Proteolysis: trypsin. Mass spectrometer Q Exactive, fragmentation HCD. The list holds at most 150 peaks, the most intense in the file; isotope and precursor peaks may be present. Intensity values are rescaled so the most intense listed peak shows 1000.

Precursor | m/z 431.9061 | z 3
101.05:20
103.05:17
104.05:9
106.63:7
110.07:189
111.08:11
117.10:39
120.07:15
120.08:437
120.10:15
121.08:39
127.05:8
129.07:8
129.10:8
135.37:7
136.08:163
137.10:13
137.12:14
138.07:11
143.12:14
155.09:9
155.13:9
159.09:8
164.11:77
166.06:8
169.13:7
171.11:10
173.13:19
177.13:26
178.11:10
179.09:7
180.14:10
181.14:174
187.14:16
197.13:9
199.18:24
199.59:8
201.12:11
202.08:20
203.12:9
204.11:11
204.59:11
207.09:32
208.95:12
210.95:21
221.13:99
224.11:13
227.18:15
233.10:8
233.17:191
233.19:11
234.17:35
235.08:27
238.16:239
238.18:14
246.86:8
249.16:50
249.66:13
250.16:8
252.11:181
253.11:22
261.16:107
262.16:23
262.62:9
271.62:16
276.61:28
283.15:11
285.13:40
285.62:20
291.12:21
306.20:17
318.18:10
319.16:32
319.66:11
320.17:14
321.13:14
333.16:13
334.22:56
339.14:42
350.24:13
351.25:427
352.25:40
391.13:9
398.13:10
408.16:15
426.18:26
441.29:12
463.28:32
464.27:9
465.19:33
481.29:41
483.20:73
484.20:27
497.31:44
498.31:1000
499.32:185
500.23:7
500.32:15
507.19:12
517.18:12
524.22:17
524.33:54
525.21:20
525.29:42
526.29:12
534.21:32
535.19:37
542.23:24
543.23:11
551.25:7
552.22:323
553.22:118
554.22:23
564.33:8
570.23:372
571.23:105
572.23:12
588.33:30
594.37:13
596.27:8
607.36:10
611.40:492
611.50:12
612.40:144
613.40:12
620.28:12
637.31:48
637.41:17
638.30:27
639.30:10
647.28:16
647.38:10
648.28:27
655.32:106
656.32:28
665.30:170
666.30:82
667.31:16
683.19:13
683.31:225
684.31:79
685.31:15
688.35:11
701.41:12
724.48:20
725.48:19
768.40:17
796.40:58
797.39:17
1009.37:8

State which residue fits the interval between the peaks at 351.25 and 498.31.
Subtraction gives 147.06, which matches the residue mass of phenylalanine (F) (147.07).

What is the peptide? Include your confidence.
#1 HNSSGSILFLGR[Label:13C(6)] (prob. 99%)

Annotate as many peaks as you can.
181.14 = y_1, 238.16 = y_2, 351.25 = y_3, 498.31 = y_4, 611.40 = y_5, 306.20 = y_5(2+), 724.48 = y_6, 252.11 = b_2, 339.14 = b_3, 426.18 = b_4, 483.20 = b_5, 570.23 = b_6, 285.62 = b_6(2+), 683.31 = b_7, 796.40 = b_8, 164.11 = y_1-17, 221.13 = y_2-17, 334.22 = y_3-17, 481.29 = y_4-17, 594.37 = y_5-17, 235.08 = b_2-17, 321.13 = b_3-18, 408.16 = b_4-18, 204.59 = b_4-18(2+), 465.19 = b_5-18, 233.10 = b_5-18(2+), 552.22 = b_6-18, 276.61 = b_6-18(2+), 665.30 = b_7-18, 333.16 = b_7-18(2+), 224.11 = a_2, 542.23 = a_6, 655.32 = a_7, 768.40 = a_8, 143.12 = internal LG-28, 171.11 = internal LG, 173.13 = internal SI-28, 199.18 = internal IL-28, 201.12 = internal SI, 202.08 = internal NS, 227.18 = internal IL, 233.17 = internal LF-28, 261.16 = internal LF, 318.18 = internal FLG, 110.07 = Imm-H, 120.08 = Imm-F, 111.08 = Imm-H 13C, 121.08 = Imm-F 13C, 234.17 = internal LF-28 13C, 253.11 = b_2 13C, 262.16 = internal LF 13C, 352.25 = y_3 13C, 484.20 = b_5 13C, 499.32 = y_4 13C, 500.32 = y_4 13C2, 543.23 = a_6 13C, 553.22 = b_6-18 13C, 554.22 = b_6-18 13C2, 571.23 = b_6 13C, 572.23 = b_6 13C2, 612.40 = y_5 13C, 613.40 = y_5 13C2, 656.32 = a_7 13C, 666.30 = b_7-18 13C, 667.31 = b_7-18 13C2, 684.31 = b_7 13C, 685.31 = b_7 13C2, 725.48 = y_6 13C

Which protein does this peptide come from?
Leukocyte elastase inhibitor (SERPINB1, P30740), residues 364 to 375.